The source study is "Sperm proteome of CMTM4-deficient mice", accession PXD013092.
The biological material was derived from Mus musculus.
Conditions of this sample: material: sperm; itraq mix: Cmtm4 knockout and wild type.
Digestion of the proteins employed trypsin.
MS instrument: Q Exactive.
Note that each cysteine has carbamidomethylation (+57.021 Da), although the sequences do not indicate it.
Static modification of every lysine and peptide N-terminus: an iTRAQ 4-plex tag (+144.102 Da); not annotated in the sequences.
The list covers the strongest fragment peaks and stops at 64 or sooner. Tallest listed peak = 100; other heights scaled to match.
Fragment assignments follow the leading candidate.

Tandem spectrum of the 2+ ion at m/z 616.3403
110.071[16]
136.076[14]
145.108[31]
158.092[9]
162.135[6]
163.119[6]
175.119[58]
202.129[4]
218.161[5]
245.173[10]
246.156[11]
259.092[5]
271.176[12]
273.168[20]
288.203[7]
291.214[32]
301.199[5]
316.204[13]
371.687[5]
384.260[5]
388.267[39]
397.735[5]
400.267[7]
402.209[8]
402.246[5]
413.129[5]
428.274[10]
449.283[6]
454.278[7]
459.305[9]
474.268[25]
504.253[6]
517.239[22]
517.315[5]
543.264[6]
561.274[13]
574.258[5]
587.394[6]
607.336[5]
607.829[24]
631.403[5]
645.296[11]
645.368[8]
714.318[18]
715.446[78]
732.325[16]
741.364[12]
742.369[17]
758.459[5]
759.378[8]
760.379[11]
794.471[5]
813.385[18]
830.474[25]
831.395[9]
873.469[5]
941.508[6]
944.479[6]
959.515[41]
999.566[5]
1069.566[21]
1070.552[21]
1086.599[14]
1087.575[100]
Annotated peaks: 145.11 (whole tag); 158.09 (y1-NH3); 175.12 (y1); 245.17 (a1); 271.18 (y2-NH3); 273.17 (b1); 288.20 (y2); 384.26 (y3-NH3); 402.21 (b2); 517.24 (b3); 574.26 (b4); 607.34 (precursor-H2O(2+)); 607.83 (precursor-NH3(2+)); 645.30 (b5); 714.32 (b6-H2O); 715.45 (y7); 732.33 (b6); 813.39 (b7-H2O); 830.47 (y8); 831.40 (b7); 941.51 (y9-H2O); 944.48 (b8); 959.52 (y9)
Leading candidate: QEN(deam)GASVILR, 99%
Chemical formula: C49[13C]3H90N15[15N]O18; Error: -2.4 ppm; Explained intensity: 47%; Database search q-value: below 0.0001; Organism: Mus musculus